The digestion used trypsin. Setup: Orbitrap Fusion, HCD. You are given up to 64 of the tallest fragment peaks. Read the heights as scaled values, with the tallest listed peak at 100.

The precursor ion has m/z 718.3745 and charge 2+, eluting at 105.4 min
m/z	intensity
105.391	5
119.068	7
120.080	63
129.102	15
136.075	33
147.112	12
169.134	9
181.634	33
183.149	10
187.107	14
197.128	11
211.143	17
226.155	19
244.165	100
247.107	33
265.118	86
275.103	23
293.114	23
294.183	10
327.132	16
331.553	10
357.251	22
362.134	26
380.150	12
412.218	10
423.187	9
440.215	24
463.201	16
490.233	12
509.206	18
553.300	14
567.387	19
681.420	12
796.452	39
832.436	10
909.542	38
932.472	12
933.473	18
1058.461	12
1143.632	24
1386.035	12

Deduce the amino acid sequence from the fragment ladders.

The precursor's neutral mass is 1434.734 Da, given m/z 718.3745 and charge 2+.

y-ion ladder, read starting at the C-terminus, from H2O plus a proton (19.018):
y1 147.112: +128.094 = K
y2 244.165: +97.053 = P
y3 357.251: +113.086 = L/I
y5 567.387: +210.136 = a mass that would fit L/I + P
y6 681.420: +114.033 = N
y7 796.452: +115.032 = D
y8 909.542: +113.090 = L/I
y10 1143.632: +234.090 = a mass that would fit A + Y, or F + S
Delta (MH+ - last y): 292.11 = a mass that would fit E + Y

Starting from a proton (1.007), the b series reads from the N-terminus:
b2 293.114: +292.107 = a mass that would fit E + Y
b3 380.150: +87.036 = S

The complement of y 909.542 lies 147.06 from b 380.150: F

That gives <292.107>SFLDN<210.136>LPK; these steps do not settle the rest. Each L may be isoleucine.

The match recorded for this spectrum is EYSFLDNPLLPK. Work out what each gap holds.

EY weighs 292.106, for the gap of 292.107.
PL weighs 210.137, for the gap of 210.136.
Total: 1434.739 Da calculated, 1434.734 Da from the precursor.

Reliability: 0.99
Fragment assignments: imm F = 120.080 | y1-H2O = 129.102 | imm Y = 136.075 | y1 = 147.112 | internal PL-CO = 183.149 | internal PL = 211.143 | y2-H2O = 226.155 | y2 = 244.165 | a2 = 265.118 | b2-H2O = 275.103 | b2 = 293.114 | internal DNP = 327.132 | y3 = 357.251 | b3-H2O = 362.134 | b3 = 380.150 | internal LDNP = 440.215 | internal FLDN = 490.233 | b4-H2O = 509.206 | y5 = 567.387 | y6 = 681.420 | y7 = 796.452 | y8 = 909.542 | y10 = 1143.632